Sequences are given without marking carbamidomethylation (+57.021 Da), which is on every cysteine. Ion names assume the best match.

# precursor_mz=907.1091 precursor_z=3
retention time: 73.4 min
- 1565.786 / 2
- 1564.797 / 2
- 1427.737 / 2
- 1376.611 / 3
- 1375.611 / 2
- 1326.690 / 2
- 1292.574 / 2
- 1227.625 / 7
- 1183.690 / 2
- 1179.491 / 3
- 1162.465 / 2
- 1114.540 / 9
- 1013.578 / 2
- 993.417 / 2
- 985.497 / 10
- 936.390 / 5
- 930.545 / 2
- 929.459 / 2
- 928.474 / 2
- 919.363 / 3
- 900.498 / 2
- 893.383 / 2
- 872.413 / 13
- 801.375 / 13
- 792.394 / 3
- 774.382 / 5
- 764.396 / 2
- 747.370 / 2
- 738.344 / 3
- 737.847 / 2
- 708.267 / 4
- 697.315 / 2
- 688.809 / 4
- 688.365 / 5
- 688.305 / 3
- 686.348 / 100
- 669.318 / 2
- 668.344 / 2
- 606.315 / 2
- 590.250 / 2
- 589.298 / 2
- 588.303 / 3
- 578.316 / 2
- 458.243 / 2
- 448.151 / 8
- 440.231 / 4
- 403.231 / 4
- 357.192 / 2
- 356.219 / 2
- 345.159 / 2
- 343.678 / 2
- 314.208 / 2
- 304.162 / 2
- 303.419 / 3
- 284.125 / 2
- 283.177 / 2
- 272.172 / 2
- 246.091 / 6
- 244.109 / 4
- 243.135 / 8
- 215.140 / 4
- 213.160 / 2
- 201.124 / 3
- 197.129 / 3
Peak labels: {"y2+ +ER": 304.162, "y3+ +V": 403.231, "y5+ +GE": 589.298, "y6+ +P": 686.348, "y6++": 343.678, "y7+ +D": 801.375, "y8+ +A": 872.413, "y9+ +L": 985.497, "y10+ +E": 1114.540, "y11+ +I": 1227.625, "y12+ +V": 1326.690, "y13+ +T": 1427.737, "b2+ +MN": 246.091, "b4+ +SD": 448.151, "b6+ +PY": 708.267, "b8+ +GK(+43.01)": 936.390, "b9+ +G": 993.417, "b10+ +W": 1179.491, "b10++": 590.250, "b11+ +I": 1292.574, "b12++ +T": 697.315, "y6-H2O+": 668.344, "y6-NH3+": 669.318, "b8-NH3+": 919.363, "b10-NH3+": 1162.465, "b12-H2O+": 1375.611, "b12-H2O++": 688.305, "b13-H2O++": 737.847, "internal-IT-H2O": 197.129, "internal-TV": 201.124, "internal-VI": 213.160, "internal-IT": 215.140, "internal-IE": 243.135, "internal-GW": 244.109, "internal-ADP": 284.125, "internal-ITV": 314.208, "internal-IEL": 356.219, "internal-GWI": 357.192, "internal-GWIT": 458.243, "b12-H2O++ isotope": 688.809, "b13-H2O++ isotope": 738.344, "b12-H2O+ isotope": 1376.611}
Peptide call: MNSDPYGK(+43.01)GWITVIELADPGEVER
Conf.: 90%
Competing matches: nothing close
Mods: carbamylation on K8
Molecular formula: C119H183N31O40S
Calculated mass: 2718.2959 Da
Precursor mass error: +3.5 ppm
Bonds covered: 17 of 23
Neutral mass: 2718.305 Da
Order taken from the database: M1-N2, S3-D4, P5-Y6, G7-K8, G20-E21, E23-R24

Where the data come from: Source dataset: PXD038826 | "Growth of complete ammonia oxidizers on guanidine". This sample is of Candidatus Nitrospira inopinata origin. The proteins were cleaved with trypsin. Spectra were recorded on Q Exactive HF using HCD fragmentation.